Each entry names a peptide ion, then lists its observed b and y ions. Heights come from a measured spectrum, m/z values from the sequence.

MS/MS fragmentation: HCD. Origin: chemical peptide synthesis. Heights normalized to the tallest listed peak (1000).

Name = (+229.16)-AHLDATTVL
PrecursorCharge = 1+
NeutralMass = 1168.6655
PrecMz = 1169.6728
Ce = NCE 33
m/z (Th),I(rel),label
1038.578,250,b8
939.510,380,b7
869.473,150,y8
838.462,310,b6
737.414,470,b5
666.377,1000,b4
551.350,330,b3
438.266,600,b2
301.207,330,b1
$$$$

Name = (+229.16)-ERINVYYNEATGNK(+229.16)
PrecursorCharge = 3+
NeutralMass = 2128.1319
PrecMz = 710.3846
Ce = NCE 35
m/z (Th),I(rel),label
1410.721,40,b9
1281.679,70,b8
1167.636,80,b7
1125.574,80,y8
1004.573,160,b6
962.510,190,y7
877.439,50,b13^2+
848.468,160,y6
841.509,120,b5
791.907,140,b11^2+
741.383,420,b10^2+
719.425,510,y5
705.864,1000,b9^2+
648.388,860,y4
641.343,570,b8^2+
584.322,350,b7^2+
547.340,750,y3
502.790,400,b6^2+
490.319,220,y2
421.258,120,b5^2+
376.276,270,y1
371.724,50,b4^2+
359.213,50,b1
324.698,40,y4^2+
258.161,40,b2^2+
$$$$

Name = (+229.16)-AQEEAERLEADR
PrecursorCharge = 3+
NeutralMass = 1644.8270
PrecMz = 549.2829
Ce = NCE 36
m/z (Th),I(rel),label
888.453,20,y7
887.431,90,b6
758.388,140,b5
736.365,1000,b11^2+
687.351,350,b4
678.852,100,b10^2+
673.321,80,y11^2+
643.333,270,b9^2+
609.291,30,y10^2+
603.310,230,y5
578.812,40,b8^2+
558.308,320,b3
544.770,260,y9^2+
522.270,150,b7^2+
490.226,150,y4
480.249,370,y8^2+
444.730,20,y7^2+
429.266,150,b2
380.209,180,y6^2+
361.183,170,y3
301.207,90,b1
290.146,20,y2
175.119,670,y1
$$$$

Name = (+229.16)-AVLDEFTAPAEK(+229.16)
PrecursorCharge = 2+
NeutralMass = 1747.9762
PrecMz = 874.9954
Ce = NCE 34
m/z (Th),I(rel),label
1448.783,30,y11
1373.715,40,b11
1349.715,80,y10
1244.672,30,b10
1236.631,100,y9
1121.604,200,y8
1076.583,260,b8
1005.545,210,b7
992.561,140,y7
904.498,200,b6
845.493,210,y6
757.429,290,b5
744.445,290,y5
673.408,1000,y4
628.387,590,b4
576.355,40,y3
513.360,240,b3
505.318,140,y2
400.276,480,b2
376.276,390,y1
301.207,440,b1
$$$$

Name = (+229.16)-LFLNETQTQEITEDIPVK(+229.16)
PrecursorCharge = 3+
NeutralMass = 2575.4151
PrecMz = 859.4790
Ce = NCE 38
m/z (Th),I(rel),label
1433.747,50,b10
1304.705,30,b9
1176.646,80,b8
1075.599,150,b7
1030.598,80,y7
947.540,150,b6
929.551,80,y6
846.492,200,b5
800.508,50,y5
717.450,90,b4
685.481,120,y4
603.407,130,b3
572.397,1000,y3
490.323,90,b2
475.344,90,y2
376.276,320,y1
343.254,80,b1
286.702,40,y3^2+
$$$$

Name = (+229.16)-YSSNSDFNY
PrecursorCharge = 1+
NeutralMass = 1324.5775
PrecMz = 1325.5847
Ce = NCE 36
m/z (Th),I(rel),label
1144.511,60,b8
1030.468,90,b7
883.399,1000,b6
768.373,130,b5
681.341,300,b4
567.298,220,b3
480.266,400,b2
393.234,560,b1
182.081,10,y1
$$$$

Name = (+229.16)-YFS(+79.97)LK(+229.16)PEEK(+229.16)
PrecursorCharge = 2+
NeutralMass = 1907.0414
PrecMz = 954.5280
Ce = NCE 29
m/z (Th),I(rel),label
1201.756,210,y6
1177.642,240,b5
1088.672,170,y5
766.894,40,b8^2+
731.414,1000,y4
702.372,50,b7^2+
684.881,30,y7^2+
601.381,130,y6^2+
589.325,50,b5^2+
544.839,40,y5^2+
540.302,240,b2
505.318,190,y2
393.234,250,b1
376.276,330,y1
$$$$

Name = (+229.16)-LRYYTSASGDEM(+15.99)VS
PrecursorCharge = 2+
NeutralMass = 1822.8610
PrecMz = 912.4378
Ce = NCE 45
m/z (Th),I(rel),label
1343.679,190,b10
1228.652,30,b9
1084.599,30,b7
1013.562,40,b6
926.530,30,b5
736.865,60,b11^2+
672.343,1000,b10^2+
662.419,20,b3
614.830,140,b9^2+
586.319,130,b8^2+
542.803,100,b7^2+
499.355,110,b2
343.254,130,b1
205.118,20,y2
$$$$

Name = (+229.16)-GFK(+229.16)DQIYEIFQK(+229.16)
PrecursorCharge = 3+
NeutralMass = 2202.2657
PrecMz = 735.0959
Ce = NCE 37
m/z (Th),I(rel),label
1552.878,30,b9
1439.793,80,b8
1412.762,30,y9
1310.751,30,b7
1297.735,100,y8
1169.677,40,y7
1147.688,50,b6
1056.593,240,y6
1034.604,60,b5
959.048,20,y11^2+
914.506,50,b11^2+
906.545,90,b4
893.529,210,y5
885.514,20,y10^2+
850.477,90,b10^2+
791.518,10,b3
776.942,300,b9^2+
764.487,280,y4
720.400,990,b8^2+
655.879,370,b7^2+
651.403,540,y3
574.347,390,b6^2+
517.805,600,b5^2+
504.334,310,y2
453.776,1000,b4^2+
434.260,30,b2
396.263,30,b3^2+
376.276,300,y1
287.192,40,b1
$$$$